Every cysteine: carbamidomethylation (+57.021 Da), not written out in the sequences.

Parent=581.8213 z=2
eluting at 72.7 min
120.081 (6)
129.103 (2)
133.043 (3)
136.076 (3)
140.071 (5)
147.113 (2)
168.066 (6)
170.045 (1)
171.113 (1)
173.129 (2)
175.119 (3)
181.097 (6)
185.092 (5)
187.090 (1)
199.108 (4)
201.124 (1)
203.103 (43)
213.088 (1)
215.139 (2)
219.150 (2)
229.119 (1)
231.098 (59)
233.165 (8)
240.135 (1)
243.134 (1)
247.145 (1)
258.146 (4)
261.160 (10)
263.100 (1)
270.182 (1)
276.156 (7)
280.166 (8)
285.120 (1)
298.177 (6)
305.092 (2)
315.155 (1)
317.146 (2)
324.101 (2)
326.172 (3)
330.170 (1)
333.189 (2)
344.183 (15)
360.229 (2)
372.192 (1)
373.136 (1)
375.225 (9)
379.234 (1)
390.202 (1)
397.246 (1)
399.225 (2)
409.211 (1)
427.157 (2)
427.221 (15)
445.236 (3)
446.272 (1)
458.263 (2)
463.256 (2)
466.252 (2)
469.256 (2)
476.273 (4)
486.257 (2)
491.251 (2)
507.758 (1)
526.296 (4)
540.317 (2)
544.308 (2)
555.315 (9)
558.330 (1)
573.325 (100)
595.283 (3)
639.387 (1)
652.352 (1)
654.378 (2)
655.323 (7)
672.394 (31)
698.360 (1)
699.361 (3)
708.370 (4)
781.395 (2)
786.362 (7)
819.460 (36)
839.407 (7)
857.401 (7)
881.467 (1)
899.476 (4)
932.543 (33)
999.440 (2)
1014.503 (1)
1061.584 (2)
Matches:
1) TELFVPTVEK: very strong
Modifications: none | Theoretical neutral mass: 1161.6281 Da | Precursor mass error: -0.1 ppm | Matched intensity: 79% | Cleavages seen: 9 of 9 | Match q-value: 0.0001 | Protein: Uncharacterized protein (g.15284, A0A1B6EJI5) | Protein positions: 47-56 | Order not fixed by the main ion series: none
Labelled peaks: immonium F = 120.081, y1-H2O = 129.103, y1 = 147.113, int. PT-CO = 171.113, int. TV-CO = 173.129, int. PT-H2O = 181.097, int. PT = 199.108, int. TV = 201.124, a2 = 203.103, b2-H2O = 213.088, int. EL-CO = 215.139, int. FV-CO = 219.150, int. VE = 229.119, b2 = 231.098, int. LF-CO = 233.165, int. EL = 243.134, int. FV = 247.145, y2-H2O = 258.146, int. LF = 261.160, y2 = 276.156, int. VPT-H2O = 280.166, int. VPT = 298.177, b3-H2O = 326.172, b3 = 344.183, int. LFV = 360.229, int. ELF-H2O = 372.192, y3 = 375.225, int. ELF = 390.202, int. VPTV = 397.246, int. PTVE = 427.221, y4-H2O = 458.263, a4 = 463.256, y4 = 476.273, b4 = 491.251, y5-H2O = 555.315, y5 = 573.325, y6-H2O = 654.378, y6 = 672.394, y7 = 819.460, y8 = 932.543, y9 = 1061.584

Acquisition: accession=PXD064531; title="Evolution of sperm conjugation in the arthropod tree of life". Experimental condition: organism: Cuerna striata; material: spermatostyles (pooled from several males); extract: SDS-PAGE gel slice, in-gel tryptic digest; fraction: gel slice 3. The digest was prepared with trypsin. The spectra were recorded on Orbitrap Fusion Lumos.